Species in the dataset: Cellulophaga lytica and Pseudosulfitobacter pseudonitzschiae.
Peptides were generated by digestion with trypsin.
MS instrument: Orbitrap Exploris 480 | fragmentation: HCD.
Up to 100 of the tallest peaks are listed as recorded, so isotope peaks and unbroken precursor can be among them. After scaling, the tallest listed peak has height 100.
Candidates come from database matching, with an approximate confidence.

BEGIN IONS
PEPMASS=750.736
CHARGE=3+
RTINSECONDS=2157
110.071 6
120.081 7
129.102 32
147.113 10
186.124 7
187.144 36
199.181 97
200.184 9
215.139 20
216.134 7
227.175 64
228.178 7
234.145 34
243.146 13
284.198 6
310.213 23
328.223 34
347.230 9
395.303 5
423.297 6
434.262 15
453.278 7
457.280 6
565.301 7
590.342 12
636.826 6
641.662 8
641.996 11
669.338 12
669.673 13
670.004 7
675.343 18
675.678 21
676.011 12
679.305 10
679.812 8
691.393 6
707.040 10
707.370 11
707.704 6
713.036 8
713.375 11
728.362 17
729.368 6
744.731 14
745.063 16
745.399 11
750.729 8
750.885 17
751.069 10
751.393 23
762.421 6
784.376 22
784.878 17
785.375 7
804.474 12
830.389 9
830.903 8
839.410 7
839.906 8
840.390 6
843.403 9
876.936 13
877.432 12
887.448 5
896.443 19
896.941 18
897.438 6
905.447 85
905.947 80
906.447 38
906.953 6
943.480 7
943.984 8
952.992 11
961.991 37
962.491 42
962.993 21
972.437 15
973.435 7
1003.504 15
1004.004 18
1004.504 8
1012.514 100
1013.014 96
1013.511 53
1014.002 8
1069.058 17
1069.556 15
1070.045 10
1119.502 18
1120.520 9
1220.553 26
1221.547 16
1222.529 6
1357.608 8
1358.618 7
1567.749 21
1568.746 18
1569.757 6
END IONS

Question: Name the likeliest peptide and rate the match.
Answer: ILTLGGKPLHTFEDYMSISK
Probability: 99%
Other candidates: none

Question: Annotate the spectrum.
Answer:
110.071 H immonium
120.081 F immonium
129.102 y1-H2O
147.113 y1
186.124 internal GK
187.144 internal LT-CO
199.181 a2
200.184 a2 M+1
215.139 internal LT
216.134 y2-H2O
227.175 b2
228.178 b2 M+1
234.145 y2
243.146 internal GGK
310.213 b3-H2O
328.223 b3
347.230 y3
423.297 b4-H2O
434.262 y4
565.301 y5
641.662 y17³⁺
641.996 y17³⁺ M+1
675.343 y18³⁺
675.678 y18³⁺ M+1
676.011 y18³⁺ M+2
679.305 y11²⁺
679.812 y11²⁺ M+1
713.036 y19³⁺
713.375 y19³⁺ M+1
728.362 y6
729.368 y6 M+1
744.731 prec-H2O³⁺
745.063 prec-H2O³⁺ M+1
745.399 prec-H2O³⁺ M+2
750.729 prec³⁺
751.069 prec³⁺ M+1
784.376 y13²⁺
784.878 y13²⁺ M+1
785.375 y13²⁺ M+2
839.410 y14-H2O²⁺
839.906 y14-NH3²⁺
843.403 y7
876.936 y15²⁺
877.432 y15²⁺ M+1
896.443 y16-H2O²⁺
896.941 y16-H2O²⁺ M+1
897.438 y16-H2O²⁺ M+2
905.447 y16²⁺
905.947 y16²⁺ M+1
906.447 y16²⁺ M+2
906.953 y16²⁺ M+3
943.480 b17-H2O²⁺
943.984 b17-H2O²⁺ M+1
952.992 y17-H2O²⁺
961.991 y17²⁺
962.491 y17²⁺ M+1
962.993 y17²⁺ M+2
972.437 y8
973.435 y8 M+1
1003.504 y18-H2O²⁺
1004.004 y18-H2O²⁺ M+1
1004.504 y18-H2O²⁺ M+2
1012.514 y18²⁺
1013.014 y18²⁺ M+1
1013.511 y18²⁺ M+2
1069.058 y19²⁺
1069.556 y19²⁺ M+1
1119.502 y9
1220.553 y10
1221.547 y10 M+1
1357.608 y11
1358.618 y11 M+1
1567.749 y13
1568.746 y13 M+1
1569.757 y13 M+2